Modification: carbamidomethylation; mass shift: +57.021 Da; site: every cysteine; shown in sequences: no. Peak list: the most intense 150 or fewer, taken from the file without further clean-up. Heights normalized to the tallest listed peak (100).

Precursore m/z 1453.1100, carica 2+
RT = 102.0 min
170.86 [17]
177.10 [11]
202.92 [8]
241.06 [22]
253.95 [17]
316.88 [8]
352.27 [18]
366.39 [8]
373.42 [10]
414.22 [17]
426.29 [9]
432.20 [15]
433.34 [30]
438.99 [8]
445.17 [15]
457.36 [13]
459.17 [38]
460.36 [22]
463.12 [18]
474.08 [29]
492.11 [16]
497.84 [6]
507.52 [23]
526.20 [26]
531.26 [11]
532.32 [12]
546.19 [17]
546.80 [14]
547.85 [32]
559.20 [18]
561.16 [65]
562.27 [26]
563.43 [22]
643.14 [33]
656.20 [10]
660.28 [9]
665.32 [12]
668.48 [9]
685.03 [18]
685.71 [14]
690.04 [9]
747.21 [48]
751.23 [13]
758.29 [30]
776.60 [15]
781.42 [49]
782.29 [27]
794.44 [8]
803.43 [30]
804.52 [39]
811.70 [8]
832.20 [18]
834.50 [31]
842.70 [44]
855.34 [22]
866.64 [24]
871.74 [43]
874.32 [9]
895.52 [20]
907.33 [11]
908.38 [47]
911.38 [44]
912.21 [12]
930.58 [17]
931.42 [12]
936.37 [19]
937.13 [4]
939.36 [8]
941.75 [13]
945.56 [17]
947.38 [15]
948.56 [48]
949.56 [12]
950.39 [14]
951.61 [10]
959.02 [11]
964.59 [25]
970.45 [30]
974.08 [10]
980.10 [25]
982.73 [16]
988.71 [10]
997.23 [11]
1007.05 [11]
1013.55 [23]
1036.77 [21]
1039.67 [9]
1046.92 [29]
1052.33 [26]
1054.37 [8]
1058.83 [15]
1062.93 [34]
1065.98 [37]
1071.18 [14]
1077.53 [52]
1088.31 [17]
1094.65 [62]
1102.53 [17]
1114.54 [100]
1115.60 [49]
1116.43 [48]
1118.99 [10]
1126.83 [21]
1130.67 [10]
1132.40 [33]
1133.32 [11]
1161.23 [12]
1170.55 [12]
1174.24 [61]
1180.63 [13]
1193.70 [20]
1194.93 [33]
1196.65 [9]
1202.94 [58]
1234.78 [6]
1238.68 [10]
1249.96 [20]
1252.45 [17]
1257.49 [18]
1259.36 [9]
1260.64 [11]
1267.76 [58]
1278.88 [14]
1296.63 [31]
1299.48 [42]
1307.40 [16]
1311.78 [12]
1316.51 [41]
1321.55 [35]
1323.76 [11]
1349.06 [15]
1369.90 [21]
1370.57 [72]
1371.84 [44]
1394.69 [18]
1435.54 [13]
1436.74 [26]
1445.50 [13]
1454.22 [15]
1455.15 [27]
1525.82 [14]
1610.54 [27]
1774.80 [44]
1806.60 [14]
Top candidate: ENEEGDTGNWYSSDEDEGGSSVTSILK
Certainty: 99%
Formula: C119H177N31O54
Calculated monoisotopic mass: 2904.2057 Da
Error: -0.1 ppm
Bond coverage: 13 of 26
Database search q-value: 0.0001
Protein match: Zinc finger CCCH domain-containing protein 4 (ZC3H4, Q9UPT8)
Taxon: Homo sapiens
Neutral mass: 2904.205 Da
Stretches of unproven order: E1-E4, D6-T7, N9-W10, E15-D16, T23-K27
Fragment assignments: 474.08 is a4+ | 559.20 is b5+ | 561.16 is y5+ | 562.27 is y5+ 13C | 656.20 is b6-H2O+ | 660.28 is y6+ | 747.21 is y7+ or a7+ | 758.29 is b7-NH3+ | 832.20 is b8+ | 834.50 is y8+ | 948.56 is y10+ | 949.56 is y10+ 13C | 1065.98 is y20++ | 1077.53 is y11+ | 1132.40 is b10+ | 1133.32 is b10+ 13C | 1174.24 is y22++ | 1202.94 is y23++ | 1321.55 is y13+ | 1436.74 is y14+ | 1610.54 is y16+

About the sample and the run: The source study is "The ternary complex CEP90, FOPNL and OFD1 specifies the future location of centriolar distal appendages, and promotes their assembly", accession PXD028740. The sample derives from Homo sapiens. Recorded for this sample: strain: HEK293 Flp-In T-REx; material: centrosome-nucleus complexes; extract: streptavidin pull-down (BioID). The digesting enzyme was trypsin. Run on Orbitrap Fusion, fragmented with CID. MS2 resolution: low (0.5 m/z tolerance).